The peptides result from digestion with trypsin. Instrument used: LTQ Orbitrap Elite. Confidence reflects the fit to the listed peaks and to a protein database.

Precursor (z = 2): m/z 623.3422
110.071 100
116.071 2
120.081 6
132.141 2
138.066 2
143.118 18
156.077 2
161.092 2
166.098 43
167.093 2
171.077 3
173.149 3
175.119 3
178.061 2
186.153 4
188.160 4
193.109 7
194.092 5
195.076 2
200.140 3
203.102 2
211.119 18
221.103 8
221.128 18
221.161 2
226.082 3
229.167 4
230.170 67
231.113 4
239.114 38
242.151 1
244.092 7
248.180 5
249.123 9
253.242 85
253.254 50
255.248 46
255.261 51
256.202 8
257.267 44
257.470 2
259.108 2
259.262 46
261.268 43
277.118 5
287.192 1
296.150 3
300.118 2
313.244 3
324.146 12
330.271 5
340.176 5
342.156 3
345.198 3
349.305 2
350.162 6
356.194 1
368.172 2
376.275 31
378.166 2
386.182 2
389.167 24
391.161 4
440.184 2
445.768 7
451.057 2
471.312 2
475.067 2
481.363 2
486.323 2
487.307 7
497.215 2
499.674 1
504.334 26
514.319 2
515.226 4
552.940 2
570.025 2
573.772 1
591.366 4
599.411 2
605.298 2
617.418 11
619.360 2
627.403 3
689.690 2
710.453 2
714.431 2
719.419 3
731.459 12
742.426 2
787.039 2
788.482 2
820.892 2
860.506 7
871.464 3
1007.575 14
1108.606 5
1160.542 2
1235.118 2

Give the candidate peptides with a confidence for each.
HTFENLQK[TMT6plex]
Estimated confidence: confident

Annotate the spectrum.
110.071: imm(H), 230.170: intact tag, 239.114: b2, 376.275: y1, 504.334: y2, 211.119: a2, 1007.575: y6, 731.459: y4, 617.418: y3, 221.103: b2-H2O, 860.506: y5, 487.307: y2-NH3, 120.081: imm(F), 391.161: internal FEN, 515.226: b4, 386.182: b3, 486.323: y2-H2O, 599.411: y3-H2O, 497.215: b4-H2O, 714.431: y4-NH3, 378.166: internal TFE, 368.172: b3-H2O, 356.194: internal NLQ

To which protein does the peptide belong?
Ras-related protein Rab-25 (MGAL_10B033617, A0A8B6D857), residues 96 to 103.

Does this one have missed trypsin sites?
No site was missed.

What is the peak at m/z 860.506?
m/z 860.506 is identified as y5, representing the last 5 residues (ENLQK), charge 1+.